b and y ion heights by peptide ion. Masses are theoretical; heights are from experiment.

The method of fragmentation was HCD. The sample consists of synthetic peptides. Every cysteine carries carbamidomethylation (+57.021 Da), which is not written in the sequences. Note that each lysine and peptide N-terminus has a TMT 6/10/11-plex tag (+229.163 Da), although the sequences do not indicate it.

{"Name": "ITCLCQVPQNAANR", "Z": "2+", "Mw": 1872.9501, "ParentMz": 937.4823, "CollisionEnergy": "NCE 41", "mzs": [175.119,289.162,343.254,360.199,431.236,444.302,545.279,604.333,673.338,717.417,770.390,869.459,877.447,997.517,1005.506,1104.574,1157.548,1270.632,1430.663,1531.710], "intensities": [73.0,12.0,99.0,17.0,24.0,51.0,18.0,84.0,6.0,60.0,100.0,22.0,57.0,12.0,66.0,21.0,23.0,11.0,11.0,19.0], "ion": ["y1","y2","b1","y3","y4","b2","y5","b3","y6","b4","y7","y8","b5","y9","b6","b7","y10","y11","y12","y13"]}

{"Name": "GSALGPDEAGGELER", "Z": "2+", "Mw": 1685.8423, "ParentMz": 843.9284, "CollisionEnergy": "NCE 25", "mzs": [175.119,287.192,304.162,374.224,417.246,445.261,546.288,558.345,603.310,615.366,660.331,712.419,731.368,827.446,860.411,956.489,975.438,1027.526,1072.491,1084.547,1129.512,1141.569,1242.596,1270.611,1313.633,1383.695,1400.665,1512.738], "intensities": [61.0,12.0,4.0,18.0,31.0,41.0,2.0,75.0,3.0,36.0,10.0,1.0,40.0,100.0,93.0,32.0,2.0,12.0,19.0,5.0,44.0,3.0,13.0,20.0,8.0,5.0,5.0,24.0], "ion": ["y1","b1","y2","b2","y3","b3","y4","b4","y5","b5","y6","b6","y7","b7","y8","b8","y9","b9","y10","b10","y11","b11","y12","b12","y13","b13","y14","b14"]}

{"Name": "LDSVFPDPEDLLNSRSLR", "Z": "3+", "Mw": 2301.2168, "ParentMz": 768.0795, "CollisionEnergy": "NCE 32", "mzs": [175.119,343.254,375.235,458.281,479.793,537.307,545.313,644.382,650.354,756.394,791.450,829.928,922.979,958.579,980.492,1003.530,1064.560,1299.702,1344.652], "intensities": [5.0,3.0,1.0,7.0,19.0,5.0,3.0,9.0,100.0,2.0,12.0,2.0,5.0,1.0,3.0,42.0,2.0,2.0,3.0], "ion": ["y1","b1","y3","b2","y8²⁺","y9²⁺","b3","b4","y11²⁺","y13²⁺","b5","y14²⁺","y16²⁺","y8","y17²⁺","b7","b17²⁺","y11","b10"]}

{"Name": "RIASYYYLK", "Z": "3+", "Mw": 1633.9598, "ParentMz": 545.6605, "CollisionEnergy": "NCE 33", "mzs": [193.639,245.184,250.181,285.700,326.715,329.216,376.276,410.748,489.360,492.279,570.393,573.811,630.353,652.423,657.424,815.486,820.488,978.550,983.551,1146.615,1259.699], "intensities": [4.0,5.0,2.0,3.0,5.0,13.0,84.0,25.0,100.0,65.0,2.0,51.0,17.0,74.0,4.0,20.0,18.0,3.0,16.0,7.0,3.0], "ion": ["b1²⁺","y2²⁺","b2²⁺","b3²⁺","y3²⁺","b4²⁺","y1","b5²⁺","y2","b6²⁺","b3","b7²⁺","b8²⁺","y3","b4","y4","b5","y5","b6","b7","b8"]}

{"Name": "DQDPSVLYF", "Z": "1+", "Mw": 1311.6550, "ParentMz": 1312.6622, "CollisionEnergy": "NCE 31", "mzs": [345.197,473.256,588.283,685.335,725.387,772.367,871.436,984.520,1147.583], "intensities": [9.0,8.0,100.0,4.0,1.0,19.0,29.0,25.0,10.0], "ion": ["b1","b2","b3","b4","y6","b5","b6","b7","b8"]}

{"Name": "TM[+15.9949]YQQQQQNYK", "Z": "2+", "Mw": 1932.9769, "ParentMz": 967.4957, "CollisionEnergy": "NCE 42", "mzs": [331.218,376.276,478.253,539.339,641.317,653.382,769.375,781.441,897.434,909.499,1037.558,1165.616,1293.675], "intensities": [90.0,100.0,23.0,66.0,13.0,56.0,10.0,40.0,6.0,25.0,17.0,9.0,7.0], "ion": ["b1","y1","b2","y2","b3","y3","b4","y4","b5","y5","y6","y7","y8"]}